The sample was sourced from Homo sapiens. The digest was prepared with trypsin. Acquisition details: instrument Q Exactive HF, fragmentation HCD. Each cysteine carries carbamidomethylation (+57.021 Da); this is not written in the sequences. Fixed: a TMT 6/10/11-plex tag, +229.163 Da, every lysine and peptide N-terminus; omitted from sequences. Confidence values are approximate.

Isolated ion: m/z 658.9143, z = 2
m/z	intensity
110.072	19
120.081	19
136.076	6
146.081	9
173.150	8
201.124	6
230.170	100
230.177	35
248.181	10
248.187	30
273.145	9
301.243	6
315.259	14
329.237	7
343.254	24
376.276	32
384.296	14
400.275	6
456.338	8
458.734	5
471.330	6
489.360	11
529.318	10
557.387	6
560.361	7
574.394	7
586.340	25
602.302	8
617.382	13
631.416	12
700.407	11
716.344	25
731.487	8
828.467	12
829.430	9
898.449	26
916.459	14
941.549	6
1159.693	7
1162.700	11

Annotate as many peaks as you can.
376.276 → y1
489.360 → y2
731.487 → y4
343.254 → b1
586.340 → b3
828.467 → b5
941.549 → b6
315.259 → a1
230.170 → intact tag

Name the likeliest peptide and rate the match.
LQDLELK (90%)

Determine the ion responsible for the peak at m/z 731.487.
m/z 731.487 is due to y4, that is, the last 4 residues (LELK), charge 1+.

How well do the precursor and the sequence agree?
Theoretical m/z 658.9131; mass error +1.8 ppm.